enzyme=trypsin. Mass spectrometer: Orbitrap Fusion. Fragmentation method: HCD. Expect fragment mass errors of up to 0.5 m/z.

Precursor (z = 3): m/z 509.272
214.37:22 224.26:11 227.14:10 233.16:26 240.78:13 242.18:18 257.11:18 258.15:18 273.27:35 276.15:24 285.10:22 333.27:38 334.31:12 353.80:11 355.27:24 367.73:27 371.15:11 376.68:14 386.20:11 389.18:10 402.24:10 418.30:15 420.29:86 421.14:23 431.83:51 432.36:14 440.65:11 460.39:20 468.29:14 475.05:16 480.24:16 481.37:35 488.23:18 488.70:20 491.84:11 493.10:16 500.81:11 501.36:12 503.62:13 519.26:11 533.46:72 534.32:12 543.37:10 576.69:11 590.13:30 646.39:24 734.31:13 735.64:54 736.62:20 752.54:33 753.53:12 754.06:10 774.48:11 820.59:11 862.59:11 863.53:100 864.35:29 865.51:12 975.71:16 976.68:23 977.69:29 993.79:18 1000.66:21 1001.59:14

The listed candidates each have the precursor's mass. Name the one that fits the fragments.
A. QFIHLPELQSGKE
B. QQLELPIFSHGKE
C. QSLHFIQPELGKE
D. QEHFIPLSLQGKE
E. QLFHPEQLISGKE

E, peptide QLFHPEQLISGKE. Matched b and y fragment ions: 8 for A, 3 for B, 3 for C, 9 for D and 14 for E.

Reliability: secure
Annotated peaks:
m/z 224.26: b2-H2O
m/z 242.18: b2
m/z 276.15: y2
m/z 333.27: y3
m/z 376.68: b6^2+
m/z 389.18: b3
m/z 402.24: y4-H2O
m/z 420.29: y4
m/z 421.14: y4 iso1
m/z 431.83: b7-H2O^2+
m/z 500.81: y9^2+
m/z 503.62: p-H2O^3+
m/z 533.46: y5
m/z 534.32: y5 iso1
m/z 646.39: y6
m/z 752.54: b6
m/z 753.53: b6 iso1
m/z 774.48: y7
m/z 993.79: b8
m/z 1000.66: y9
m/z 1001.59: y9 iso1